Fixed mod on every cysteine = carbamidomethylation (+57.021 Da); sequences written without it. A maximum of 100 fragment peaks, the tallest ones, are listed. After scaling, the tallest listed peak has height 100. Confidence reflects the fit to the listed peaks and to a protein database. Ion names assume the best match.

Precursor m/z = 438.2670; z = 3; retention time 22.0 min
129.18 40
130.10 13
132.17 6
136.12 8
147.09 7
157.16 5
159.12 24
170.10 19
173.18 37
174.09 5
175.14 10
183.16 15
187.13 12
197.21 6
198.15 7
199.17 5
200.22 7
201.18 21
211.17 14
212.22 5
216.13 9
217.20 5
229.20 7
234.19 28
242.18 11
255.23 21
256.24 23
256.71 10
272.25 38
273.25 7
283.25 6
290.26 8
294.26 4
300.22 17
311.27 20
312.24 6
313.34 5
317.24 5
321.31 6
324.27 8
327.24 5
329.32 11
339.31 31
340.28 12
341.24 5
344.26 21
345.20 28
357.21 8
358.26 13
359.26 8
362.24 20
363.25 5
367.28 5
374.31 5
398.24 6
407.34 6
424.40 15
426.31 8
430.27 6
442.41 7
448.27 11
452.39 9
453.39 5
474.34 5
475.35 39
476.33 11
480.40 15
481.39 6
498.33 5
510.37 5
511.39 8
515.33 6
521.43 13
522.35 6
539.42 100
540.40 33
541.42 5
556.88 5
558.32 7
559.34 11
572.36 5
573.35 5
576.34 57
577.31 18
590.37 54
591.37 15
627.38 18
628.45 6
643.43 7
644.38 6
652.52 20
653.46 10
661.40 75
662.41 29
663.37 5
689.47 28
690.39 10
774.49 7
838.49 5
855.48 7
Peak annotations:
y1+	147.09
y2+	234.19
y3+	362.24
y4+	475.35
y5+	590.37
y6+	661.40
y7+	774.49
y10++	556.88
b2+	201.18
b3+	329.32
b4+	426.31
b5+	539.42
b6+	652.52
b8+	838.49
y1-H2O+	129.18
y3-H2O+	344.26
y3-NH3+	345.20
y5-H2O+	572.36
y5-NH3+	573.35
b2-H2O+	183.16
b3-H2O+	311.27
b5-H2O+	521.43
a2+	173.18
y3+ M+1	363.25
y5+ M+1	591.37
b6+ M+1	653.46
y6+ M+1	662.41
Peptide call: SLKPIIADIQSK (confident)
Modified residues: none; Chemical formula: C59H105N15O18; Calculated mass: 1311.7762 Da; Mass error: +2.3 ppm; Cleavages seen: 10 of 11; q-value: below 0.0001; Precursor neutral mass: 1311.779 Da; Stretches of unproven order: S1-L2

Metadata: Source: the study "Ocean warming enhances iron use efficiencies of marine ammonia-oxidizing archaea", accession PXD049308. The sample under study is from Nitrosopumilus maritimus SCM1. The peptides result from digestion with trypsin. The peptides were measured on Orbitrap Fusion. Fragment tolerance: 0.5 m/z.